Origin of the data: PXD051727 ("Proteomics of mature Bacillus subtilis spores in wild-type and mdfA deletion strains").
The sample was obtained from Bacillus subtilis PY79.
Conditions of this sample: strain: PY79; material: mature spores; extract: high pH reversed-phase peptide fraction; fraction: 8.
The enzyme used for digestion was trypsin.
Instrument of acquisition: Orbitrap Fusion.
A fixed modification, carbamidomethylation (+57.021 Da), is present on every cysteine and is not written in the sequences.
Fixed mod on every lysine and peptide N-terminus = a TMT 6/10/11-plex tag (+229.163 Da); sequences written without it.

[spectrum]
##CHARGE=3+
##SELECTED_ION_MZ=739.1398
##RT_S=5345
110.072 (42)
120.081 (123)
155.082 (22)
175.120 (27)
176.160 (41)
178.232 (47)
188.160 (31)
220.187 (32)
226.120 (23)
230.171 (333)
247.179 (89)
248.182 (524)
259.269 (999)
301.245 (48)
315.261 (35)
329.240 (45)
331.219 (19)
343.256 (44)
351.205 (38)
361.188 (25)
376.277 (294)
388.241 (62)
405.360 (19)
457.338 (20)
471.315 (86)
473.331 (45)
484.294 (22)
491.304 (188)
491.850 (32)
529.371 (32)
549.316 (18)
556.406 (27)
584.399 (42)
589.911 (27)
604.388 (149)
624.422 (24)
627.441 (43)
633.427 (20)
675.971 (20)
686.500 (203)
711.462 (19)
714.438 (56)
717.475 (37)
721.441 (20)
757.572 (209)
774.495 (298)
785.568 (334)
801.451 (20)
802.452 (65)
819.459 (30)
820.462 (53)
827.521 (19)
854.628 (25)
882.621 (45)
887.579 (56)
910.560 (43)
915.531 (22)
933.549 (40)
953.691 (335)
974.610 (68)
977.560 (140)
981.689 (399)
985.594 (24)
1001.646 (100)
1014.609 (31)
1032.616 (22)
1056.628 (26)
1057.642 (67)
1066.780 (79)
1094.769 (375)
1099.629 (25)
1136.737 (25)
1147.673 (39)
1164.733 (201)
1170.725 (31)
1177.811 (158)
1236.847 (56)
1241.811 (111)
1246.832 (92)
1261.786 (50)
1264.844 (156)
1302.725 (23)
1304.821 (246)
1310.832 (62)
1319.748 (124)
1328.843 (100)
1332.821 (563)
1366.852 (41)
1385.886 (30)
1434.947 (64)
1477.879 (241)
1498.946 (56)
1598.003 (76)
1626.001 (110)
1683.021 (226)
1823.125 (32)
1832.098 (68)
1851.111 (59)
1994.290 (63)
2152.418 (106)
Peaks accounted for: 376.277 y1+, 491.304 y2+, 604.388 y3+, 717.475 y4+, 774.495 y5+, 887.579 y6+, 974.610 y7+, 329.240 b1+, 686.500 b2+, 785.568 b3+, 882.621 b4+, 981.689 b5+, 1094.769 b6+, 1241.811 b7+, 1328.843 b8+, 1498.946 b10+, 1366.852 y11-CH4SO+, 1177.811 b7-CH4SO+, 1264.844 b8-CH4SO+, 1310.832 b8-H2O+, 1434.947 b10-CH4SO+, 1823.125 b13-NH3+, 301.245 a1+, 757.572 a3+, 854.628 a4+, 953.691 a5+, 1066.780 a6+, 230.171 intact tag
Top candidate: VKVPVLM[+15.9949]SIGLIDK
Reliability: confident
Lower-ranked matches: none found
Modifications: oxidation on M7
Formula: C94[13C]12H186N19[15N]3O25S
Calculated monoisotopic mass: 2214.3994 Da
Mass error: -0.8 ppm
Stretches of unproven order: none
Looks chimeric with: TGIPIFAGGFIR (2+), giving 175.120 y1+, 388.241 b2+, 549.316 y5+, 711.462 b5+, 977.560 y9+, 1147.673 y11+